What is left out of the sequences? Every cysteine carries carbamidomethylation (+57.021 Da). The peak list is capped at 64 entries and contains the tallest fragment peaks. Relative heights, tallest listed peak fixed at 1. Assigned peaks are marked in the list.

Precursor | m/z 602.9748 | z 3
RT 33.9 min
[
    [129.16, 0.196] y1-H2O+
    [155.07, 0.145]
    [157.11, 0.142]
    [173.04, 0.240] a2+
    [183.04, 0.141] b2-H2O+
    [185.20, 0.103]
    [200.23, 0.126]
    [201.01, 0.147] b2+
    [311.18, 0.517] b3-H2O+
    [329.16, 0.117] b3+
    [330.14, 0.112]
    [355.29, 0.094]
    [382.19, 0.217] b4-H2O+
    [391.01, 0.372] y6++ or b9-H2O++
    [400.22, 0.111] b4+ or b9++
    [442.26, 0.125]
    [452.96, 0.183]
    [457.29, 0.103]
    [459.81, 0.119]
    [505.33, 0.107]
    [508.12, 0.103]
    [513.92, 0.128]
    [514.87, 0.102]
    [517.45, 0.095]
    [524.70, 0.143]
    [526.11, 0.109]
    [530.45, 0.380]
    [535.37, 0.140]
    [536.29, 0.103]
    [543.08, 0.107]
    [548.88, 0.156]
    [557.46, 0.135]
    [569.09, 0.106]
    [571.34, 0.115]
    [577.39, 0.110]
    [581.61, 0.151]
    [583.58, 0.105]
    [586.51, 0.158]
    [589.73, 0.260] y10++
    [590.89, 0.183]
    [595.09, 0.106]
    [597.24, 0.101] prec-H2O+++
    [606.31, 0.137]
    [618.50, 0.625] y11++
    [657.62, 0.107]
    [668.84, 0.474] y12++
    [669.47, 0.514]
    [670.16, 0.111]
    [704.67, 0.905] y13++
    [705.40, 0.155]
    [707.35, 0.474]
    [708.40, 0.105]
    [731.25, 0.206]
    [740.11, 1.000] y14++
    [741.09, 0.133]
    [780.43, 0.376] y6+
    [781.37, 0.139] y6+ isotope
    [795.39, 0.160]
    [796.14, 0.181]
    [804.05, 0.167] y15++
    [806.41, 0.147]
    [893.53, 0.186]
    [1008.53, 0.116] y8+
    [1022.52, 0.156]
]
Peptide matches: {"EAQAATGGIIDPHRNEK": "99%"}
Modified residues: none | Chemical formula: C75H123N25O27 | Calculated monoisotopic mass: 1805.9020 Da | Precursor mass error: +0.3 ppm | Cleavages seen: 8 of 16 | Cleavage: one end was not made by the enzyme | Residues whose order the peaks leave open: E1-A2, G8-I9, I10-D11, P12-K17

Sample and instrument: The biological source of the sample is Homo sapiens. Sample conditions: material: neuron-derived exosomes from blood plasma; clinical group: Parkinson disease; extract: L1CAM immunocapture, S-trap tryptic digest. Peptides were generated by digestion with trypsin. Spectra were acquired by HCD fragmentation; the instrument was Orbitrap Fusion. Expect fragment mass errors of up to 0.5 m/z.